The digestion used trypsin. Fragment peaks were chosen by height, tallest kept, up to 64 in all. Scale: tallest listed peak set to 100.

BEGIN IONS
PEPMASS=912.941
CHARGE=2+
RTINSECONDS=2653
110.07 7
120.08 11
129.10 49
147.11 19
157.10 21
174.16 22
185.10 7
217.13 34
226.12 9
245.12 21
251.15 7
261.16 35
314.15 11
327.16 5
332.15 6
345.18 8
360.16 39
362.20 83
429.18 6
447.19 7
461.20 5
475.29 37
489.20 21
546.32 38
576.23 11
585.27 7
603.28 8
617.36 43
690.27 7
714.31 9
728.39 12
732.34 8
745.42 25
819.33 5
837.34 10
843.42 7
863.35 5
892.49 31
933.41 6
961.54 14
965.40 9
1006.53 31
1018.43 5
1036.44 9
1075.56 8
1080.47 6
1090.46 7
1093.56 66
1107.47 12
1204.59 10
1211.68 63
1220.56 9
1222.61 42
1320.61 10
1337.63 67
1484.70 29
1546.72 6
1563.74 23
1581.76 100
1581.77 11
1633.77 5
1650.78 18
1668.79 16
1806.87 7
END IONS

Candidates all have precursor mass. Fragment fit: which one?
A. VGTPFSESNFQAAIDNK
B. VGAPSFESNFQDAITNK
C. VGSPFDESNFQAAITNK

It is C, VGSPFDESNFQAAITNK.

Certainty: firm
Ion assignments: 147.11 (y1), 261.16 (y2), 362.20 (y3), 475.29 (y4), 546.32 (y5), 617.36 (y6), 745.42 (y7), 892.49 (y8), 1006.53 (y9), 1093.56 (y10), 1222.61 (y11), 1337.63 (y12), 1484.70 (y13), 1581.76 (y14), 1668.79 (y15), 157.10 (b2), 603.28 (b6), 1080.47 (b10), 345.18 (y3-NH3), 728.39 (y7-NH3), 1075.56 (y10-H2O), 1204.59 (y11-H2O), 1320.61 (y12-NH3), 1563.74 (y14-H2O), 1650.78 (y15-H2O), 226.12 (b3-H2O), 585.27 (b6-H2O), 714.31 (b7-H2O), 1546.72 (b15-H2O), 129.10 (a2), 360.16 (int(PFD)), 447.19 (int(SPFD)), 489.20 (int(PFDE)), 576.23 (int(PFDES)), 690.27 (int(PFDESN)), 120.08 (Imm-F)